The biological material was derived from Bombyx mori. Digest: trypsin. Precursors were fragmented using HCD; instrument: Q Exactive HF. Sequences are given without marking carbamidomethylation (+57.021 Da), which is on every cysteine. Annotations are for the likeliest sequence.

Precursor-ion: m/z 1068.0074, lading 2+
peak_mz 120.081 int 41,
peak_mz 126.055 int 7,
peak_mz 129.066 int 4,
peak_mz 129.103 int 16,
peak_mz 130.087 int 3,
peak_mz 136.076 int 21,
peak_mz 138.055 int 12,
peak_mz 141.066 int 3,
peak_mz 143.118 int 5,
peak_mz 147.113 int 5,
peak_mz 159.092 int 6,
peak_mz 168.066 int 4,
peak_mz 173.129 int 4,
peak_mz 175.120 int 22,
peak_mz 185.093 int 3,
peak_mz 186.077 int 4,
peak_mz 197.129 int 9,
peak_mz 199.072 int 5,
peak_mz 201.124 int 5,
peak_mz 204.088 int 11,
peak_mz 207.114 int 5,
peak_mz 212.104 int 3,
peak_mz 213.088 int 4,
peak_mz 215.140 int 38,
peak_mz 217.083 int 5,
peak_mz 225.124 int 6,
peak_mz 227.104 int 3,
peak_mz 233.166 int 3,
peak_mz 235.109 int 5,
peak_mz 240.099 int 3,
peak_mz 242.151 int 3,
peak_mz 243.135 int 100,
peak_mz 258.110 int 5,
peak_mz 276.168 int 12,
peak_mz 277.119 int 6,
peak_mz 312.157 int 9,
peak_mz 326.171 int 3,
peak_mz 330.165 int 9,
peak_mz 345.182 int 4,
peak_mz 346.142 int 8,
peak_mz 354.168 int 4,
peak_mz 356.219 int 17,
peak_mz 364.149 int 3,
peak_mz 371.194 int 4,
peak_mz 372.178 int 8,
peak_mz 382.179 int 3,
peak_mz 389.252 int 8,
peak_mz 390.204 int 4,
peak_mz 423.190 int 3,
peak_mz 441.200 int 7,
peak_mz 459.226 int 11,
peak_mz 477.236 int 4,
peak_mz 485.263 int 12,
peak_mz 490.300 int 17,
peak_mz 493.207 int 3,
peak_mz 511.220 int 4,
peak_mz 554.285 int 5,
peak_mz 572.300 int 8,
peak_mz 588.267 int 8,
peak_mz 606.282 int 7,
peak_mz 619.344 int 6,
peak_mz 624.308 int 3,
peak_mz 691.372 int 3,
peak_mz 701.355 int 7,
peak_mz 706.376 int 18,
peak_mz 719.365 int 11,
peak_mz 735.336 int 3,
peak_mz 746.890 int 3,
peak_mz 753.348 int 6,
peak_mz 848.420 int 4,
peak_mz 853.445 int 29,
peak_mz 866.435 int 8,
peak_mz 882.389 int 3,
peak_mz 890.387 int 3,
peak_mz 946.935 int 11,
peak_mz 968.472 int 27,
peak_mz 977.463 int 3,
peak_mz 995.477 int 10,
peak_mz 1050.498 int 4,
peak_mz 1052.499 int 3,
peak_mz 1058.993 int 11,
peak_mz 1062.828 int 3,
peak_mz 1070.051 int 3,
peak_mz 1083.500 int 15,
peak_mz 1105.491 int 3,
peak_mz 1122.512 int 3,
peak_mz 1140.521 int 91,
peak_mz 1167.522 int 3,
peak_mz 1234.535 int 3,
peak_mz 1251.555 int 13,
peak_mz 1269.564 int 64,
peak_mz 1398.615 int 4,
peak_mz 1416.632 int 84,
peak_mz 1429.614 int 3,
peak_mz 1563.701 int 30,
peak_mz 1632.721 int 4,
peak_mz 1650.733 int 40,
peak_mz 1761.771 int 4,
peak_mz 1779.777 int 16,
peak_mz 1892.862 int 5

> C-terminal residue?
That is arginine (R).

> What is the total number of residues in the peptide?
A total of 18 residues.

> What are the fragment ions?
y1 +R = 175.120, y2 +T = 276.168, y3 +L = 389.252, y4 +T = 490.300, y5 +E = 619.344, y6 +S = 706.376, y7 +F = 853.445, y8 +D = 968.472, y9 +D = 1083.500, y10 +G = 1140.521, y11 +E = 1269.564, y12 +F = 1416.632, y13 +F = 1563.701, y14 +S = 1650.733, y15 +E = 1779.777, y15++ = 890.387, y16 +I = 1892.862, y16++ = 946.935, b2 +IE = 243.135, b3 +I = 356.219, b4 +E = 485.263, b5 +S = 572.300, b6 +F = 719.365, b7 +F = 866.435, b8 +E = 995.477, b9 +G = 1052.499, b10 +D = 1167.522, b12 +DF = 1429.614, y10-H2O = 1122.512, y11-H2O = 1251.555, y12-H2O = 1398.615, y14-H2O = 1632.721, y15-H2O = 1761.771, b2-H2O = 225.124, b5-H2O = 554.285, b6-H2O = 701.355, b7-H2O = 848.420, b8-H2O = 977.463, a2 = 215.140, a6 = 691.372, precursor-H2O++ = 1058.993, int. ES-H2O = 199.072, int. SF-CO = 207.114, int. ES = 217.083, int. SF = 235.109, int. FE = 277.119, int. IES-H2O = 312.157, int. IES = 330.165, int. ESF-H2O = 346.142, int. EIE-H2O = 354.168, int. ESF = 364.149, int. EIE = 372.178, int. SFF = 382.179, int. IESF = 477.236, int. ESFF = 511.220, F immonium = 120.081

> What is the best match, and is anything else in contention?
IEIESFFEGDDFSETLTR (confidence 0.99)

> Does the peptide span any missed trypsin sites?
None were missed.

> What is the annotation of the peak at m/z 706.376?
The peak at m/z 706.376 belongs to y6, i.e. the last 6 residues (SETLTR), charge 1+.

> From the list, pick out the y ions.
y1, y2, y3, y4, y5, y6, y7, y8, y9, y10, y11, y12, y13, y14, y15 and y16.